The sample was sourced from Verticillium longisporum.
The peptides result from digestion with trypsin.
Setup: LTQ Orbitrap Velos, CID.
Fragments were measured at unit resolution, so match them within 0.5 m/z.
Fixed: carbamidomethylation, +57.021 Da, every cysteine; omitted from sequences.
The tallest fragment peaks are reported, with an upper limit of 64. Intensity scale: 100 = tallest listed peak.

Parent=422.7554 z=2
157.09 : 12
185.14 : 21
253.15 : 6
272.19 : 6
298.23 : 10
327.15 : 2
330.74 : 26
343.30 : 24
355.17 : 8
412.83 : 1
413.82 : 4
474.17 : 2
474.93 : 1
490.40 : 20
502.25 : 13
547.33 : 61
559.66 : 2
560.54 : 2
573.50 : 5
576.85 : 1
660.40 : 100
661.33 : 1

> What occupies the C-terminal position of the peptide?
Arginine, R.

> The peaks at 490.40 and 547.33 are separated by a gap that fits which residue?
Peak-to-peak difference 56.93; matches glycine (G), residue mass 57.02.

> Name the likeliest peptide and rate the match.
{"AILGFAPR": "near certain, 99%"}

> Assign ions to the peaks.
660.40 -> y(6); 547.33 -> y(5); 330.74 -> y(6)++; 343.30 -> y(3); 185.14 -> b(2); 490.40 -> y(4); 502.25 -> b(5); 157.09 -> y(1)-H2O or a(2); 298.23 -> b(3); 355.17 -> b(4); 272.19 -> y(2); 573.50 -> b(6); 413.82 -> precursor-H2O++; 661.33 -> y(6) isotope